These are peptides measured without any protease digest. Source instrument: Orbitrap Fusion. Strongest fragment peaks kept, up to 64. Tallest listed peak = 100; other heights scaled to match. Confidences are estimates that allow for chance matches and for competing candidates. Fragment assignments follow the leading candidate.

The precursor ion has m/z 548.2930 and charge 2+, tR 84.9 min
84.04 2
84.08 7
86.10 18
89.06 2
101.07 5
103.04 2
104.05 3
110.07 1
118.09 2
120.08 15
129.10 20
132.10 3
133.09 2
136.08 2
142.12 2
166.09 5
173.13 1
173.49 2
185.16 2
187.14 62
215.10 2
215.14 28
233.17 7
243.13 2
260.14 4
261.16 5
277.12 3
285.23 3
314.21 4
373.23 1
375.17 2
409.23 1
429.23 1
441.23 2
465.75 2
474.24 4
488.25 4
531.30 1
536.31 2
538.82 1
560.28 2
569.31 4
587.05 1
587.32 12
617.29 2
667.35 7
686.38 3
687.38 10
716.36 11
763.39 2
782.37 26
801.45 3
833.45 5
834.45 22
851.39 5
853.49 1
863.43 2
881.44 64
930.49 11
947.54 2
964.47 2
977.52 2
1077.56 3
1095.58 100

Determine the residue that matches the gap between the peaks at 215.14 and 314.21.
The interval measures 99.07 and matches valine (V), residue mass 99.07.

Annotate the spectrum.
84.04 → immonium E-H2O
84.08 → immonium K-NH3
86.10 → immonium L/I
104.05 → immonium M
120.08 → immonium F
166.09 → y1
187.14 → a2
215.10 → int(VD)
215.14 → b2
243.13 → int(IE)
260.14 → y4-NH3 2+
277.12 → y2-H2O
314.21 → b3
373.23 → int(MKI)
375.17 → int(DMK)
429.23 → b4
441.23 → y7 2+
465.75 → b8 2+
474.24 → int(VDMK)
488.25 → int(DMKI)
536.31 → y4
560.28 → b5
667.35 → y5
782.37 → y6
801.45 → b7
863.43 → y7-H2O
881.44 → y7
930.49 → b8
1095.58 → precursor

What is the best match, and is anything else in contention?
  TLVDMKIEF 99%

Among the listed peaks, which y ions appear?
y1, y4, y5, y6 and y7.

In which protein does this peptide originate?
Bifunctional phosphoribosylaminoimidazole carboxylase/phosphoribosylaminoimidazole succinocarboxamide synthetase (PAICS, P22234), residues 186 to 194.

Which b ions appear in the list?
b2, b3, b4, b5, b7 and b8.